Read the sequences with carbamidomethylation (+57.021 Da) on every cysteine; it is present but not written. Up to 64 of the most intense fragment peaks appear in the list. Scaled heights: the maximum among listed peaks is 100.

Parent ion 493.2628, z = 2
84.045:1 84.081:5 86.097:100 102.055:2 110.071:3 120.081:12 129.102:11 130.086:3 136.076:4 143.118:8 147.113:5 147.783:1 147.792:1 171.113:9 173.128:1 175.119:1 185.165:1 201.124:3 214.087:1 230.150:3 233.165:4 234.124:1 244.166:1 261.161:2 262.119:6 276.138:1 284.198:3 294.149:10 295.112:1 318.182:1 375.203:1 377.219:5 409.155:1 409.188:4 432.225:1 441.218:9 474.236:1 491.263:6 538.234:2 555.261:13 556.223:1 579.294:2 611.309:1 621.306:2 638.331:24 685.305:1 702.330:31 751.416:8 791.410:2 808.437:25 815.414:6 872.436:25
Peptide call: LGIFNFM[Oxidation]K
Confidence: very high, 99%
Elemental formula: C47H72N10O11S; Calculated mass: 984.5103 Da; Precursor mass error: +0.8 ppm; Share of listed intensity explained: 92%; Measured neutral mass: 984.511 Da; Residues the ladder does not order: none
Peak assignments: Imm-K-NH3 (84.081) | Imm-L/I (86.097) | Imm-F (120.081) | y1-H2O (129.102) | y1-NH3 (130.086) | a2 (143.118) | y1 (147.113) | b2 (171.113) | y2-CH4SO (230.150) | internal-IF-CO (233.165) | internal-FN-CO (234.124) | internal-IF (261.161) | internal-FN (262.119) | y2-H2O (276.138) | b3 (284.198) | y2 (294.149) | internal-FM[Oxidation] (295.112) | internal-GIF (318.182) | internal-IFN (375.203) | y3-CH4SO (377.219) | internal-NFM[Oxidation] (409.155) | internal-FNF (409.188) | internal-GIFN (432.225) | y3 (441.218) | y4-CH4SO (491.263) | y4-NH3 (538.234) | y4 (555.261) | internal-FNFM[Oxidation] (556.223) | y5-CH4SO (638.331) | y5-NH3 (685.305) | y5 (702.330) | y6-CH4SO (751.416) | y7-CH4SO (808.437) | y6 (815.414) | y7 (872.436)

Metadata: Organism: Borreliella burgdorferi. Experimental condition: run type: fraction series; strain: B31-5A4; extract: total proteome, high pH reversed-phase fractionation; fraction: fraction 6.